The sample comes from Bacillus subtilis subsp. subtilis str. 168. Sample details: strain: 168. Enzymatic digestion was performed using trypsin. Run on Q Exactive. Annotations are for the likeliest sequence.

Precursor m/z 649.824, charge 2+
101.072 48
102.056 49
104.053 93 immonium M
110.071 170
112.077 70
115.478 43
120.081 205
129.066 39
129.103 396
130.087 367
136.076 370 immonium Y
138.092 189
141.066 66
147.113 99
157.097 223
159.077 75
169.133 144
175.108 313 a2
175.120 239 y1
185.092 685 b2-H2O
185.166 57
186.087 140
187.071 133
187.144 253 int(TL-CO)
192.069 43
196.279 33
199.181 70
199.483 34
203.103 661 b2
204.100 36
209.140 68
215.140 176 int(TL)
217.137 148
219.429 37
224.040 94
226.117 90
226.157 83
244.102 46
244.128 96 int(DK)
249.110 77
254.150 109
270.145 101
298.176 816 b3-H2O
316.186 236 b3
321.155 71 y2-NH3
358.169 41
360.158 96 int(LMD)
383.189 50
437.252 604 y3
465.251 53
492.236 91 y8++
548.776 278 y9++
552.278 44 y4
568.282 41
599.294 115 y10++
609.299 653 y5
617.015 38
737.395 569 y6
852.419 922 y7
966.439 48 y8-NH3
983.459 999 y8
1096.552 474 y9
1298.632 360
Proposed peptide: TTLMDKGDVYR (confidence 99%)
Calculated mass: 1297.6336 Da
Backbone bonds with an ion: 9 of 10
Protein's organism: Bacillus subtilis
Precursor neutral mass: 1297.633 Da
Termini: one end was not made by the enzyme